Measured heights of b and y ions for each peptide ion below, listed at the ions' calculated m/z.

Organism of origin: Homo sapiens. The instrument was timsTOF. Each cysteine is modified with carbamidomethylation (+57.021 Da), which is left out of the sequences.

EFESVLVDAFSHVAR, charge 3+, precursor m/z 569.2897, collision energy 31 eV
277.118:23 [b2] 345.224:15 [y3] 358.696:34 [y6(2+)] 394.214:16 [y7(2+)]
451.728:33 [y8(2+)] 482.283:30 [y4] 501.262:55 [y9(2+)] 557.804:38 [y10(2+)]
569.315:19 [y5] 650.854:20 [y12(2+)] 715.375:29 [y13(2+)] 716.384:20 [y6]
787.421:100 [y7] 788.910:14 [y14(2+)] 902.448:48 [y8] 1001.516:16 [y9]
1114.600:31 [y10] 1213.669:15 [y11]

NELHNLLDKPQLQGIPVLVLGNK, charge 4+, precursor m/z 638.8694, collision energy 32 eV
261.156:14 [y2] 318.177:21 [y3] 357.177:19 [b3] 420.271:32 [y8(2+)]
431.261:16 [y4] 494.236:23 [b4] 530.330:67 [y5] 608.279:21 [b5]
643.414:100 [y6] 651.844:12 [b11(2+)] 708.386:18 [b12(2+)] 721.363:26 [b6]
742.482:35 [y7] 772.415:23 [b13(2+)] 800.926:22 [b14(2+)] 834.447:6 [b7]
839.535:79 [y8] 857.468:13 [b15(2+)] 905.994:30 [b16(2+)] 949.474:25 [b8]
955.528:21 [b17(2+)] 1009.640:20 [y10] 1012.070:16 [b18(2+)] 1061.605:23 [b19(2+)]
1077.569:12 [b9]

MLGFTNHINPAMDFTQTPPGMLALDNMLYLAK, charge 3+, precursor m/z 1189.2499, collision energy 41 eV
331.234:31 [y3] 494.297:20 [y4] 607.381:41 [y5] 721.831:46 [b13(2+)]
795.366:43 [b14(2+)] 823.936:100 [y15(2+)] 845.889:49 [b15(2+)] 852.465:16 [y7]
874.460:21 [y16(2+)] 909.919:35 [b16(2+)] 960.443:84 [b17(2+)] 967.492:46 [y8]
1008.969:37 [b18(2+)] 1028.498:13 [b9] 1062.547:36 [y19(2+)] 1080.576:35 [y9]
1151.526:39 [b21(2+)] 1151.613:21 [y10] 1185.581:53 [y21(2+)] 1196.588:17 [b11]
1208.068:37 [b22(2+)] 1243.587:36 [b23(2+)] 1264.697:43 [y11] 1326.647:30 [y24(2+)]
1327.629:23 [b12] 1395.737:11 [y12] 1480.184:17 [b27(2+)] 1549.812:14 [y14]
1646.865:39 [y15] 1690.772:25 [b15]

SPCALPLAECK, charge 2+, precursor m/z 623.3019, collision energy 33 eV
307.143:30 [y2] 345.123:49 [b3] 416.160:48 [b4] 436.186:51 [y3]
529.244:40 [b5] 620.307:18 [y5] 626.297:25 [b6] 717.360:100 [y6]
739.381:28 [b7] 830.444:71 [y7] 901.481:34 [y8] 1061.512:22 [y9]
1158.565:40 [y10]

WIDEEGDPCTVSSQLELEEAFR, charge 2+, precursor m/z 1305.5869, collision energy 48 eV
300.171:51 [b2] 415.198:56 [b3] 522.267:94 [y4] 544.240:77 [b4]
651.310:90 [y5] 673.283:69 [b5] 730.304:84 [b6] 764.394:36 [y6]
845.331:99 [b7] 893.436:100 [y7] 1308.643:50 [y11]

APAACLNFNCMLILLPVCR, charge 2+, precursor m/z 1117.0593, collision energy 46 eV
335.150:19 [y2] 471.202:26 [b5] 531.271:100 [y4] 584.286:11 [b6]
644.355:50 [y5] 698.329:19 [b7] 757.439:22 [y6] 845.397:11 [b8]
870.523:12 [y7] 983.607:11 [y8] 1114.647:6 [y9] 1250.511:7 [b11]
1363.596:11 [b12] 1388.721:7 [y11] 1476.680:9 [b13] 1535.790:11 [y12]
1649.832:11 [y13]

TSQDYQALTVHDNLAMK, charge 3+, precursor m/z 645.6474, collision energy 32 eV
278.153:42 [y2] 317.146:74 [b3] 349.190:27 [y3] 414.705:62 [y7(2+)]
432.173:40 [b4] 462.274:64 [y4] 514.763:22 [y9(2+)] 571.305:68 [y10(2+)]
576.317:48 [y5] 606.824:57 [y11(2+)] 670.853:92 [y12(2+)] 691.344:81 [y6]
752.385:77 [y13(2+)] 794.332:51 [b7] 809.898:76 [y14(2+)] 828.403:28 [y7]
829.394:35 [b15(2+)] 873.928:100 [y15(2+)] 894.915:28 [b16(2+)] 917.444:29 [y16(2+)]
927.472:23 [y8] 1028.519:34 [y9] 1141.603:19 [y10] 1340.699:50 [y12]